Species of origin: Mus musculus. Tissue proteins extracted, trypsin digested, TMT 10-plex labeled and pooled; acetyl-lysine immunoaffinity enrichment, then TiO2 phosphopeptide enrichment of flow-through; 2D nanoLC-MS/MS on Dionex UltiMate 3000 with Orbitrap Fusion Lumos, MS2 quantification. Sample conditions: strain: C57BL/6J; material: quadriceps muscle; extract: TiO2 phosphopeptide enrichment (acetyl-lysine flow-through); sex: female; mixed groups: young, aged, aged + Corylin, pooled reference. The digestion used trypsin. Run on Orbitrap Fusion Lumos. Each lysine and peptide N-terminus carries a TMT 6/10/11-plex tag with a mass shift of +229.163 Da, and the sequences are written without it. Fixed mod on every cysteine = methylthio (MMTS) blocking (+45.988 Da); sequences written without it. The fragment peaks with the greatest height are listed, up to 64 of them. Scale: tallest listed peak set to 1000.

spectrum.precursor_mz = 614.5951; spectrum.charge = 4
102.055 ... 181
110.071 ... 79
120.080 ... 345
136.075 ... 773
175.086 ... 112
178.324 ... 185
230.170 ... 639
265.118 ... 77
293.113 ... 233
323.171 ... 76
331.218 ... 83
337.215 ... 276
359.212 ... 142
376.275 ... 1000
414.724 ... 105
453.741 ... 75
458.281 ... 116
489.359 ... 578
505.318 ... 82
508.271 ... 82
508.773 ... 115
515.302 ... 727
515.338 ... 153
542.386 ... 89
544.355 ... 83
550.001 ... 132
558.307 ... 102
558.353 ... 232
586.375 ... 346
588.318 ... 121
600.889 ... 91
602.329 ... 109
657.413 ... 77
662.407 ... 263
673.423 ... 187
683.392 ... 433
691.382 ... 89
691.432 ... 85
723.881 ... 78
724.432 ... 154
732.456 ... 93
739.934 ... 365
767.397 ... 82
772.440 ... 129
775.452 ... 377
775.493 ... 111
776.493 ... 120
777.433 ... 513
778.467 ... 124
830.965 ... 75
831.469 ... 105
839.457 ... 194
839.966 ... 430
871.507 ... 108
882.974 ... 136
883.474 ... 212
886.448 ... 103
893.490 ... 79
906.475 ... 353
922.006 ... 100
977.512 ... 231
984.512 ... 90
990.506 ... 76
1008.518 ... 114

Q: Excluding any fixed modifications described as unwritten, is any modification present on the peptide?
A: Yes (oxidation on W13).

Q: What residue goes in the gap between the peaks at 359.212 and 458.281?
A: Spacing 99.069 -> valine (V), residue mass 99.068.

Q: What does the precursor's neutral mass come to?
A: Computed: 2454.351 Da. Method: (m/z − 1.00728) × 4.

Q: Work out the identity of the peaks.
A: 376.275 y1, 489.359 y2, 691.432 y3, 778.467 y4, 893.490 y5, 1008.518 y6, 683.392 y7++, 739.934 y8++, 775.452 y9++, 839.966 y10++, 359.212 b1, 458.281 b2, 515.302 b3, 777.433 b5, 906.475 b6, 977.512 b7, 724.432 b9++, 839.457 b11++, 882.974 b12++, 673.423 y3-H2O, 990.506 y6-H2O, 830.965 y10-H2O++, 331.218 a1, 265.118 internal YE-CO, 293.113 internal YE, 542.386 internal ALK, 586.375 internal LKD, 588.318 internal KDD, 657.413 internal ALKD, 102.055 imm E, 136.075 imm Y, 230.170 cleaved tag, 831.469 y10-H2O++ M+1, 883.474 b12++ M+1

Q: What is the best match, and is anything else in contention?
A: EVGVYEALKDDSW[+15.9949]LK (90%)